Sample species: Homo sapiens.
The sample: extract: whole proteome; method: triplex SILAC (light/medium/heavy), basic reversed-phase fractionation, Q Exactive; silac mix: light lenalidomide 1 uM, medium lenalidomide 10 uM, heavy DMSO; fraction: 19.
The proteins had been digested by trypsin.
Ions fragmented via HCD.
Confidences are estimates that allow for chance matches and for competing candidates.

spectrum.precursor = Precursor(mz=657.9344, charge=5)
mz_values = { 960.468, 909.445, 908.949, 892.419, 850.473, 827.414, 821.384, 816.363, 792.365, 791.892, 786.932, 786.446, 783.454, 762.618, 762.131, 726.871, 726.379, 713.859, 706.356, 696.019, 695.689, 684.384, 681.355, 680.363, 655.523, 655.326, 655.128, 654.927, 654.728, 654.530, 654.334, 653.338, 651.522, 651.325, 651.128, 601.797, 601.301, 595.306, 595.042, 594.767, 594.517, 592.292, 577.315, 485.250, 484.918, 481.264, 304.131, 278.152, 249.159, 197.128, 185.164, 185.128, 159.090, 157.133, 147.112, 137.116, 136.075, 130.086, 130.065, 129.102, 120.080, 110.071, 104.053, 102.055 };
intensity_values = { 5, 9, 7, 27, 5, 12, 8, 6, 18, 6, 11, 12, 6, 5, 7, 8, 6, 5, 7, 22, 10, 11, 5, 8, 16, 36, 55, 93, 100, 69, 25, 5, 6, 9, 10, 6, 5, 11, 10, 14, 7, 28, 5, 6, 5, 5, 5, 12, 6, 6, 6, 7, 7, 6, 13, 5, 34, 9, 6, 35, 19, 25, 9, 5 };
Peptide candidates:
* QLKDKADFC(cam)IIHYAGKVDYKADEWLMK | 90%
Elemental formula: C150H229N37O42S2
Monoisotopic mass: 3284.6362 Da
Precursor error: -0.2 ppm
Cleavages seen: 10 of 26
Peak assignments:
| m/z | ion |
|---|---|
| 102.055 | imm E |
| 104.053 | imm M |
| 110.071 | imm H |
| 120.080 | imm F |
| 129.102 | y1-H2O |
| 130.086 | y1-NH3 |
| 136.075 | imm Y |
| 147.112 | y1 |
| 159.090 | imm W |
| 278.152 | y2 |
| 485.250 | int. IHYA |
| 577.315 | y4 |
| 592.292 | y9 2+ |
| 601.301 | b10-H2O 2+ |
| 601.797 | b10-NH3 2+ |
| 654.334 | parent-H2O 5+ |
| 654.530 | parent-NH3 5+ |
| 654.728 | parent-NH3 5+ iso1 |
| 654.927 | parent-NH3 5+ iso2 |
| 655.128 | parent-NH3 5+ iso3 |
| 706.356 | y5 |
| 726.379 | b12-H2O 2+ |
| 726.871 | b12-NH3 2+ |
| 791.892 | y13 2+ |
| 821.384 | y6 |
| 827.414 | y14 2+ |
| 892.419 | y7 |
| 908.949 | y15 2+ |
| 909.445 | y15 2+ iso1 |